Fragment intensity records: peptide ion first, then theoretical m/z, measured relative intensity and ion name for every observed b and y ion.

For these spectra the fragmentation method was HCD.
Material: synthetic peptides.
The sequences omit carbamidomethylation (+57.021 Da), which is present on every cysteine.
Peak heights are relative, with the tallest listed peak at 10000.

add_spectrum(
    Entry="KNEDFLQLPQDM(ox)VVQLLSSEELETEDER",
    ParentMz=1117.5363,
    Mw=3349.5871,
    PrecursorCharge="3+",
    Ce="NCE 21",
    peak_list=[
    (175.119, 779, "y1"),
    (304.162, 1559, "y2"),
    (419.188, 1688, "y3"),
    (487.215, 519, "b4"),
    (548.231, 1428, "y4"),
    (634.283, 909, "b5"),
    (649.279, 4417, "y5"),
    (718.823, 390, "y12++"),
    (738.345, 390, "b12++"),
    (747.367, 1299, "b6"),
    (778.321, 3767, "y6"),
    (787.880, 1039, "b13++"),
    (837.414, 1688, "b14++"),
    (839.394, 649, "y14++"),
    (875.426, 3635, "b7"),
    (888.929, 519, "y15++"),
    (891.405, 2338, "y7"),
    (901.443, 2078, "b15++"),
    (957.985, 4285, "b16++"),
    (988.510, 10000, "b8"),
    (1014.527, 3376, "b17++"),
    (1020.448, 2856, "y8"),
    (1058.043, 1948, "b18++"),
    (1085.563, 390, "b9"),
    (1101.559, 779, "b19++"),
    (1149.491, 2338, "y9"),
    (1166.080, 909, "b20++"),
    (1182.050, 7012, "y20++"),
    (1213.621, 390, "b10"),
    (1230.602, 1688, "b21++"),
    (1236.523, 3506, "y10"),
    (1238.592, 2078, "y21++"),
    (1287.144, 909, "b22++"),
    (1302.621, 390, "y22++"),
    (1323.555, 6235, "y11"),
    (1328.648, 519, "b11"),
    (1351.665, 909, "b23++"),
    (1436.639, 2598, "y12"),
    (1466.710, 390, "b25++"),
    (1475.683, 260, "b12"),
    (1549.723, 1169, "y13"),
    (1574.752, 260, "b13"),
    (1673.820, 390, "b14"),
    (1677.781, 649, "y14"),
    (1801.879, 260, "b15")
]
)

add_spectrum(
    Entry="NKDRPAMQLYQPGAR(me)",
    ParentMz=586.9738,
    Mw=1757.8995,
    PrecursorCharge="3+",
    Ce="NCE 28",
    peak_list=[
    (189.135, 1100, "y1"),
    (207.627, 1400, "y4++"),
    (317.193, 400, "y3"),
    (407.205, 200, "b7++"),
    (414.246, 10000, "y4"),
    (471.235, 2600, "b8++"),
    (514.273, 800, "b4"),
    (527.777, 3701, "b9++"),
    (542.305, 3701, "y5"),
    (609.308, 2500, "b10++"),
    (673.338, 2100, "b11++"),
    (701.375, 900, "y12++"),
    (705.368, 5098, "y6"),
    (750.375, 900, "b13++"),
    (758.888, 4399, "y13++"),
    (813.404, 900, "b7"),
    (818.452, 1899, "y7"),
    (941.462, 1400, "b8"),
    (946.510, 300, "y8"),
    (1054.546, 1100, "b9"),
    (1217.609, 800, "b10"),
    (1345.668, 300, "b11")
]
)

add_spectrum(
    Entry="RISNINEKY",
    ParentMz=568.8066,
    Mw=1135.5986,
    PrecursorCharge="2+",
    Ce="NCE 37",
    peak_list=[
    (182.081, 1100, "y1"),
    (270.192, 900, "b2"),
    (292.679, 200, "b5++"),
    (310.176, 3301, "y2"),
    (357.224, 1000, "b3"),
    (414.222, 400, "b7++"),
    (439.219, 300, "y3"),
    (471.267, 10000, "b4"),
    (553.262, 200, "y4"),
    (584.352, 7002, "b5"),
    (698.394, 9600, "b6"),
    (827.437, 9302, "b7"),
    (955.532, 900, "b8")
]
)

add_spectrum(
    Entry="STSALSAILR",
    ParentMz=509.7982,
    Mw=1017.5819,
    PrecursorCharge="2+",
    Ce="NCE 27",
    peak_list=[
    (175.119, 600, "y1"),
    (189.087, 3601, "b2"),
    (276.119, 400, "b3"),
    (288.203, 600, "y2"),
    (336.724, 400, "y6++"),
    (347.156, 1200, "b4"),
    (401.287, 900, "y3"),
    (415.758, 300, "y8++"),
    (460.240, 500, "b5"),
    (466.282, 200, "y9++"),
    (472.324, 2300, "y4"),
    (559.356, 9800, "y5"),
    (672.440, 6201, "y6"),
    (743.477, 3301, "y7"),
    (830.509, 10000, "y8")
]
)

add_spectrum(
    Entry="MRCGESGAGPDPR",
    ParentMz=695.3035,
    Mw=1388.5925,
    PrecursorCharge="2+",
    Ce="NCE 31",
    peak_list=[
    (175.119, 300, "y1"),
    (272.172, 10000, "y2"),
    (634.244, 100, "b5"),
    (1118.435, 7100, "b11")
]
)

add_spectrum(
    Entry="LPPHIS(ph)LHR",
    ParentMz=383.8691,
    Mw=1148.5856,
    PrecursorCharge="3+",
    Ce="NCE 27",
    peak_list=[
    (175.119, 6001, "y1"),
    (211.144, 3201, "b2"),
    (312.178, 2000, "y2"),
    (425.262, 1700, "y3"),
    (445.256, 900, "b4"),
    (470.232, 5698, "y7++"),
    (518.758, 10000, "y8++"),
    (592.260, 1000, "y4"),
    (705.344, 900, "y5"),
    (842.403, 600, "y6")
]
)